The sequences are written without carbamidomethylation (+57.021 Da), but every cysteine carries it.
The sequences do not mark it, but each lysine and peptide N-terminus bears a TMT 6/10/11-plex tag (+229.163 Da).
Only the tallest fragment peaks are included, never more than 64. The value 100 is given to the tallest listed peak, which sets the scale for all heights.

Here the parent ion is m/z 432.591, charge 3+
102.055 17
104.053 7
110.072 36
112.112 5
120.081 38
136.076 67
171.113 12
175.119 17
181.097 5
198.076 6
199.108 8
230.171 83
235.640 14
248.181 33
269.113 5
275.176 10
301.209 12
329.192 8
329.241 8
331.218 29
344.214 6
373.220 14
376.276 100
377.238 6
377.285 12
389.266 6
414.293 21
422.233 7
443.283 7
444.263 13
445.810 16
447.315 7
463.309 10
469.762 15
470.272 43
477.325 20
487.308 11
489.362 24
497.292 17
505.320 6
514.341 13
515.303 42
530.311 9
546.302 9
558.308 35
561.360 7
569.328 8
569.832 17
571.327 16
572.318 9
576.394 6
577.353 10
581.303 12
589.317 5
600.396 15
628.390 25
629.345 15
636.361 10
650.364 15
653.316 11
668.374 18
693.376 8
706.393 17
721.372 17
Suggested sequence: TPSLPTPPTR, probability 99%
Mods: only the fixed ones
Monoisotopic mass: 1294.7448 Da
Intensity explained: 32%
Residues the ladder does not order: P2-S3, P8-T9
Interpreted peaks:
175.119 y1
230.171 whole tag
235.640 y4 2+
331.218 b1
373.220 y3
470.272 y4
487.308 a3
497.292 b3-H2O
515.303 b3
571.327 y5
600.396 a4
628.390 b4
650.364 y6-H2O
668.374 y6

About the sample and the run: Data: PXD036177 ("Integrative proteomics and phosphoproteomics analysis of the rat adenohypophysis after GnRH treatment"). The sample analysed here came from Rattus norvegicus. The sample: material: adenohypophysis; multiplexed conditions: negative control and GnRH (gonadorelin) treated. The protease here was trypsin. Instrument: Q Exactive HF; fragmentation: HCD.